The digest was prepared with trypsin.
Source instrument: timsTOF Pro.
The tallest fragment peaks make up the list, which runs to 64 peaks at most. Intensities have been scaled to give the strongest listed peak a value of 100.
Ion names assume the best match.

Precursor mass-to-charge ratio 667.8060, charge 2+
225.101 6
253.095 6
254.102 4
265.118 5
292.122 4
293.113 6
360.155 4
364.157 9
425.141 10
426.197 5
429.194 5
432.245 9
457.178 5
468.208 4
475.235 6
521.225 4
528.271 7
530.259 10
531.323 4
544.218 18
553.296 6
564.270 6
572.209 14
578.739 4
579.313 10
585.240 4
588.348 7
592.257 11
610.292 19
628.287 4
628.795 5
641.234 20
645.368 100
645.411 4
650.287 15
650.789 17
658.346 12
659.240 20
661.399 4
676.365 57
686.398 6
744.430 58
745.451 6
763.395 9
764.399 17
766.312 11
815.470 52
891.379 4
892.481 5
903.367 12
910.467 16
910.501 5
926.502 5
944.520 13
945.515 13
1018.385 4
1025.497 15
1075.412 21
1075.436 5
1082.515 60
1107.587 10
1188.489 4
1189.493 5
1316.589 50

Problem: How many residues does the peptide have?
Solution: Residue count: 12.

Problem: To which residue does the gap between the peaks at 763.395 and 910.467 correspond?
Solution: The gap comes to 147.072. The residue that fits is phenylalanine (F), residue mass 147.068.

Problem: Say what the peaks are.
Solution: a2 (225.101), b2 (253.095), internal-PFD (360.155), b4 (425.141), y4 (432.245), internal-PFDGL (530.259), a5 (544.218), b5 (572.209), y5 (579.313), y11 2+ (610.292), b6-H2O (641.234), b6 (659.240), y6 (676.365), y7 (763.395), b8 (903.367), y8 (910.467), b9 (1018.385), y9 (1025.497), b10 (1075.412), y10 (1082.515), b11 (1188.489), b11 iso1 (1189.493)

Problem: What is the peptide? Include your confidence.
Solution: DHGDFSPFDGLK
Confidence: 99%
Another precursor seems to contribute: LDYEAVGGATLAR (2+), giving b4 (521.225), y5 (531.323), y6 (588.348), b5 (592.257), y7 (645.368), y9 (815.470), y10 (944.520)